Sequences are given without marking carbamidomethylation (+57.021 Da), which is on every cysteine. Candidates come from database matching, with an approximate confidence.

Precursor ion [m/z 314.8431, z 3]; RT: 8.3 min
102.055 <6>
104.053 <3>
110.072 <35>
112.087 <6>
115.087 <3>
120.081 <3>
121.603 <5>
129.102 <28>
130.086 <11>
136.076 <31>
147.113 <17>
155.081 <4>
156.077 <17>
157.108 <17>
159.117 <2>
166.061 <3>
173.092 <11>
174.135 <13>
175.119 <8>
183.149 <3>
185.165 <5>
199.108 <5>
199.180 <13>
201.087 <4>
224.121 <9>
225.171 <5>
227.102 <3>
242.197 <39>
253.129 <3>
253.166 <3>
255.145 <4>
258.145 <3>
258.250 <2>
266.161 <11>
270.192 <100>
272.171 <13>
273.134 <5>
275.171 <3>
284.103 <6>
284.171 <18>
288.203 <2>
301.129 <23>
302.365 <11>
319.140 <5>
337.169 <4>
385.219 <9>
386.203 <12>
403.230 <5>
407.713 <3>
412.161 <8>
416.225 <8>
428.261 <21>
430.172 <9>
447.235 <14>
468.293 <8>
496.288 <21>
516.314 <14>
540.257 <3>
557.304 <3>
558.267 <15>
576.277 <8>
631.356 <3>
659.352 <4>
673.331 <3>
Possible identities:
* RIPEYHK (almost certain)
Mods: none; Molecular formula: C43H67N13O11; Theoretical neutral mass: 941.5083 Da; Precursor error: -0.9 ppm; Bonds covered: 5 of 6; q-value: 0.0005; Observed mass: 941.507 Da; Stretches of unproven order: R1-I2
Marked peaks: 147.113: y1, 284.171: y2, 447.235: y3, 224.121: y3++, 576.277: y4, 673.331: y5, 337.169: y5++, 270.192: b2, 496.288: b4, 659.352: b5, 129.102: y1-H2O, 130.086: y1-NH3, 266.161: y2-H2O, 558.267: y4-H2O, 253.166: b2-NH3, 175.119: b3-H2O++, 242.197: a2, 468.293: a4, 631.356: a5, 199.108: internal-PE-CO, 227.102: internal-PE, 273.134: internal-YH-CO, 301.129: internal-YH, 412.161: internal-EYH-H2O, 430.172: internal-EYH, 102.055: Imm-E, 110.072: Imm-H, 112.087: Imm-R-NH3, 136.076: Imm-Y

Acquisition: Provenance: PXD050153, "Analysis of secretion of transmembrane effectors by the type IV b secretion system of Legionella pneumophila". Source species: Legionella pneumophila. Cleaved with trypsin. Recorded with HCD fragmentation (instrument: Q Exactive).